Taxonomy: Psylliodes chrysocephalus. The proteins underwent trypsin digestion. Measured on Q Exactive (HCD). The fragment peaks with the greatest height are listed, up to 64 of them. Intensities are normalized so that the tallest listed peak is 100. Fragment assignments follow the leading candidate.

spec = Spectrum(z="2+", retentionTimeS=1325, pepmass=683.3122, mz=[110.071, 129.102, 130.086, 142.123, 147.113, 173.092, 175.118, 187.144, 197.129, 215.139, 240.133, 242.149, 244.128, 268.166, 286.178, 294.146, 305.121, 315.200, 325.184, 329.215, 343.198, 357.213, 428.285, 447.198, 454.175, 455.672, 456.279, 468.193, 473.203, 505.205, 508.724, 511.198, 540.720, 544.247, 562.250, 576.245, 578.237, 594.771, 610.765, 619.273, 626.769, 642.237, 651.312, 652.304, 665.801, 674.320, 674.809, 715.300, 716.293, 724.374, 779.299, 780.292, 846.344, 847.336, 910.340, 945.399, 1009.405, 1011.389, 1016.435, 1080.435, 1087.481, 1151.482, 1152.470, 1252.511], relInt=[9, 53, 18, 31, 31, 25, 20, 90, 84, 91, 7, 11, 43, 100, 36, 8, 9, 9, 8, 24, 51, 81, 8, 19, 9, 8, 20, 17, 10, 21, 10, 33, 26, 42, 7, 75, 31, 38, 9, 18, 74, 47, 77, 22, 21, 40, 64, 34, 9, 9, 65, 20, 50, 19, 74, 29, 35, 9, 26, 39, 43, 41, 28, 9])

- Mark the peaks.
  110.071: imm. H
129.102: y1-H2O
130.086: y1-NH3
147.113: y1
173.092: internal TA
187.144: a2
197.129: b2-H2O
215.139: b2
242.149: internal AAV
244.128: internal TAA
268.166: b3-H2O
286.178: b3
294.146: y2
329.215: a4
343.198: internal TAAV
357.213: b4
428.285: a5
447.198: y4-CH4SO
454.175: y3
455.672: y7^2+
456.279: b5
505.205: y8^2+
508.724: y9-CH4SO^2+
511.198: y4
540.720: y9^2+
544.247: y10-CH4SO^2+
576.245: y10^2+
578.237: y5-CH4SO
594.771: y11-CH4SO^2+
626.769: y11^2+
642.237: y5
651.312: parent-CH4SO^2+
674.809: parent-NH3^2+
715.300: y6-CH4SO
724.374: b7
779.299: y6
846.344: y7-CH4SO
910.340: y7
1009.405: y8
1080.435: y9
1087.481: y10-CH4SO
1151.482: y10
1252.511: y11

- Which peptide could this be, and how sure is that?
  - ITAAVMHMGC(cam)M(ox)K (0.99)

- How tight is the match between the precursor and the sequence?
  The calculated m/z equals 683.3109; accordingly, the error equals +1.9 ppm.

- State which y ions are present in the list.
  y1, y2, y3, y4, y5, y6, y7, y8, y9, y10 and y11.